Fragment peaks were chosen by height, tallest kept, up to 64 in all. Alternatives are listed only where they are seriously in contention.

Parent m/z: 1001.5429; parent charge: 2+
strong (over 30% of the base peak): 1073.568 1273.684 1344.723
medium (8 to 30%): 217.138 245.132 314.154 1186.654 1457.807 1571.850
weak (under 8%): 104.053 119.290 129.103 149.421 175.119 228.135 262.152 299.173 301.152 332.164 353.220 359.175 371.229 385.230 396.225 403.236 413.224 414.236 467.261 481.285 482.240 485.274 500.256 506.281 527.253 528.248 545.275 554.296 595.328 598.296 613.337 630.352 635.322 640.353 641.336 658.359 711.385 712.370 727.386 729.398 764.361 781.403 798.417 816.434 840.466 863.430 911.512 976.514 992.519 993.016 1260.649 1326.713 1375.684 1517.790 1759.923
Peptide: MLSVNLASLPIVEEMISR
Confidence: confident, 99%
Chemical formula: C87H152N22O27S2
Matched intensity: 83%
Cleavages seen: 15 of 17
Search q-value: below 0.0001
Observed mass: 2001.071 Da
Explained peaks:
y9 1073.568
y12 1344.723
y11 1273.684
y10 1186.654
y14 1571.850
y13 1457.807
b3-H2O 314.154
b2 245.132
a2 217.138
b3 332.164
b4-H2O 413.224
internal-LSVN 414.236
b6 658.359
internal-SVN 301.152
y6 764.361
b5-NH3 528.248
b5 545.275
y7 863.430
y5 635.322
b6-NH3 641.336
y8 976.514
imm(M) 104.053
b6-H2O 640.353
b8-H2O 798.417
b7 729.398
internal-NL 228.135
internal-NLA 299.173
b7-NH3 712.370
y4 506.281
b8 816.434
b9-H2O 911.512
y2 262.152
y1 175.119
b7-H2O 711.385
y12-H2O 1326.713

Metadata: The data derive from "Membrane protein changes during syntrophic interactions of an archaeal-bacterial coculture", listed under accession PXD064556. Organisms in this study: Nitratidesulfovibrio vulgaris str. Hildenborough and Methanococcus maripaludis S2. Recorded for this sample: treatment: monoculture; material: whole cells; medium: CCMA medium, anaerobic, 37 °C; time: stationary phase. Digested with trypsin. The fragmentation method was HCD, and the measurements were made on Orbitrap Exploris 480.